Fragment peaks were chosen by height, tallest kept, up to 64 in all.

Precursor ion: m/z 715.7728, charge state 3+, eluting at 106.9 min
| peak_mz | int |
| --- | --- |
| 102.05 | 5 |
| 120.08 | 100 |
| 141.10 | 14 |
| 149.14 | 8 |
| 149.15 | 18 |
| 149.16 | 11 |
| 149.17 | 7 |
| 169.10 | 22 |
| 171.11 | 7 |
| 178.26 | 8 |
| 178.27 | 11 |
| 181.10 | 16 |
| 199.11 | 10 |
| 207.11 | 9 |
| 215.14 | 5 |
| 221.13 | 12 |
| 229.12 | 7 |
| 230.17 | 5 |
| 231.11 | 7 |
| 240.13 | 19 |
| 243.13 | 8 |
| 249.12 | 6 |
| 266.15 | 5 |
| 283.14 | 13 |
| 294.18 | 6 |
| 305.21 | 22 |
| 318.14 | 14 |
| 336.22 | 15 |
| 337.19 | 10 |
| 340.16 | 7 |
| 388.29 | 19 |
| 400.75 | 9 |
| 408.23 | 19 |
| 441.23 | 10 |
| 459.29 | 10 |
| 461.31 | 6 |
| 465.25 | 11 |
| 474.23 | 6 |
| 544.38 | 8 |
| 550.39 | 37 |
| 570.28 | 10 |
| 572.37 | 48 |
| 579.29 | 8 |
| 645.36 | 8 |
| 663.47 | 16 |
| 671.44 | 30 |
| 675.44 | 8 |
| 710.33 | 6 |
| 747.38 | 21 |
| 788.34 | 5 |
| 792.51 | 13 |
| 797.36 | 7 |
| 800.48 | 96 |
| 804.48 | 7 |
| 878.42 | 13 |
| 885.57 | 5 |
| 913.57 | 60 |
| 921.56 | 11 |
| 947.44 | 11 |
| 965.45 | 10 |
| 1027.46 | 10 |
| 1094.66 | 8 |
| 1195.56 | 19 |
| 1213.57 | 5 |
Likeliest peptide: [+304.2071]-PGIVELPTLEELK[+304.2071]V
Confidence in the match: firm
Lower-ranked matches: none found
Modifications: a TMTpro tag on the N-terminus and a TMTpro tag on K13
Calculated mass: 2144.2954 Da
Error: +0.6 ppm
Explained intensity: 40%
Cleavages seen: 9 of 13
From protein: NADH dehydrogenase [ubiquinone] 1 alpha subcomplex subunit 8 (Ndufa8, Q9DCJ5)
Position in protein: 2-15
Organism: Mus musculus
Observed mass: 2144.297 Da
Explained peaks:
- y2 +K[+304.2071]V, 550.39
- y3 +L, 663.47
- y4 +E, 792.51
- y5 +E, 921.56
- b2 +[+304.2071]-PG, 459.29
- b3 +I, 572.37
- b4 +V, 671.44
- b5 +E, 800.48
- b6 +L, 913.57
- a3, 544.38
- a6, 885.57
- internal ELPT, 441.23
- internal PTLEE, 570.28
- internal ELK[+304.2071], 675.44
- internal EELK[+304.2071], 804.48
- immonium E, 102.05
- tag ion, 305.21

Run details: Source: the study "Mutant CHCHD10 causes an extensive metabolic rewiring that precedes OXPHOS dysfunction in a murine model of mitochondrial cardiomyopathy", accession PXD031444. Biological source: Mus musculus. Sample conditions: material: heart. Enzyme used for proteolysis: trypsin. Mass spectrometer: Orbitrap Fusion Lumos. Fragmentation method: HCD.